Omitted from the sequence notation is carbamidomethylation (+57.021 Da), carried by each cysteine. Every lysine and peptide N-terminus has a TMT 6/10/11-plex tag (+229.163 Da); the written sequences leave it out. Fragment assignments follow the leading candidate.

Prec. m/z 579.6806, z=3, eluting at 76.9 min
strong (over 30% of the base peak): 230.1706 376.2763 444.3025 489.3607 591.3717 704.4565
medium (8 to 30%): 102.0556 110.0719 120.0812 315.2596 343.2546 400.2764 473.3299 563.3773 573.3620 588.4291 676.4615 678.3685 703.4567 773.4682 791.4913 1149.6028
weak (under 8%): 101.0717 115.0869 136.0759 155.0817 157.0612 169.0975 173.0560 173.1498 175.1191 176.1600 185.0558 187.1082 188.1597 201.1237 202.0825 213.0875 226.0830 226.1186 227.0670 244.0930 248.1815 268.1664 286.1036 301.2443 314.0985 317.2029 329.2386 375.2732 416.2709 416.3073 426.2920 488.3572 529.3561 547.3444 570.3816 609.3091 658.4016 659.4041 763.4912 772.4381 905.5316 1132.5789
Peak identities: {"y1+ +K": 376.28, "y2+ +L": 489.36, "y3+ +V": 588.43, "y4+ +D": 703.46, "b1+ +L": 343.25, "b2+ +T": 444.30, "b3+ +F": 591.37, "b4+ +L": 704.46, "b5+ +S": 791.49, "b6+ +N": 905.53, "b8+ +ED": 1149.60, "b2-H2O+": 426.29, "b3-H2O+": 573.36, "b8-NH3+": 1132.58, "a1+": 315.26, "a2+": 416.31, "a3+": 563.38, "a4+": 676.46, "a5+": 763.49, "internal LS": 201.12, "internal SN": 202.08, "internal NE-H2O": 226.08, "internal NE": 244.09, "imm. E": 102.06, "imm. F": 120.08, "cleaved tag": 230.17}
Best candidate: LTFLSNEDVLK [very strong, 99%]
Modifications: only the fixed ones; Formula: C74[13C]8H135N15[15N]2O23; Explained intensity: 76%; Backbone bonds with an ion: 10 of 10; From protein: Cardiomyopathy-associated protein 5 (Cmya5, Q70KF4); Order not shown by the fragments: none

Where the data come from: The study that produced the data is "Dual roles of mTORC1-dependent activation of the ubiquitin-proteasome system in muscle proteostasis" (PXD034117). Derived from Mus musculus. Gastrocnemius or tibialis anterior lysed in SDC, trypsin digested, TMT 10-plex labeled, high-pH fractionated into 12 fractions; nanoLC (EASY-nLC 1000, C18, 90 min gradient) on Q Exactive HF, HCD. The sample: material: skeletal muscle. Cleaved with trypsin. What were the spectra measured on? Q Exactive HF.